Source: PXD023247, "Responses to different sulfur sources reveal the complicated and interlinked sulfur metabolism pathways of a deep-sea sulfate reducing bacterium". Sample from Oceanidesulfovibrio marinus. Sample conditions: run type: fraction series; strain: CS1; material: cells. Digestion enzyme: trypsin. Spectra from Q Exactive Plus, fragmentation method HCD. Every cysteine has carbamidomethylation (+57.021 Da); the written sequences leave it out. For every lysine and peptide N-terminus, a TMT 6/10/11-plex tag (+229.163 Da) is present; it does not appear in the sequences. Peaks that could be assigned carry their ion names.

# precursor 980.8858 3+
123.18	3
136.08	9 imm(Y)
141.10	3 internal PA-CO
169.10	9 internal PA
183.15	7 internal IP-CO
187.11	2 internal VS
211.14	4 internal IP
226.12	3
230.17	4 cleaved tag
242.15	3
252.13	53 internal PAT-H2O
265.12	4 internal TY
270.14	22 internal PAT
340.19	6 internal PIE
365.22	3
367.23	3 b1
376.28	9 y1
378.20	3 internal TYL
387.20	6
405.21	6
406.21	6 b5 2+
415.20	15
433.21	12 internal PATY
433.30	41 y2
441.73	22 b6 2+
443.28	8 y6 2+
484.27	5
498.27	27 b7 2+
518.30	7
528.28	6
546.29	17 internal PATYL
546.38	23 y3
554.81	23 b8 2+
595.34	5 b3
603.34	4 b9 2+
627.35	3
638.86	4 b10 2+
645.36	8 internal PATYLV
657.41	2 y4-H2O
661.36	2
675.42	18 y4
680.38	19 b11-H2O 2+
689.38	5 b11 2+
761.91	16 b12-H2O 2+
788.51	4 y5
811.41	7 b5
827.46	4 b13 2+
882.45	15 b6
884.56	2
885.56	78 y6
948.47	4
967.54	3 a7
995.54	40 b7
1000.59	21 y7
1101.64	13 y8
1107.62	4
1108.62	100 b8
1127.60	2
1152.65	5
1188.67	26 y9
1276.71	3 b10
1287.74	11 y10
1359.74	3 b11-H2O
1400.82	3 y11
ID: HIDTDAIIPATYLVSTDPIELGK (99%)
Modifications: only the fixed ones | Formula: C128[13C]8H220N28[15N]2O41 | Backbone bonds with an ion: 20 of 22 | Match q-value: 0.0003 | Protein: 3-isopropylmalate dehydratase small subunit (leuD, A0A6P1ZJS0) | Location: 15-37 | Observed mass: 2939.636 Da | Cleavage: one end was not made by the enzyme | Order not shown by the fragments: I2-D3, T4-D5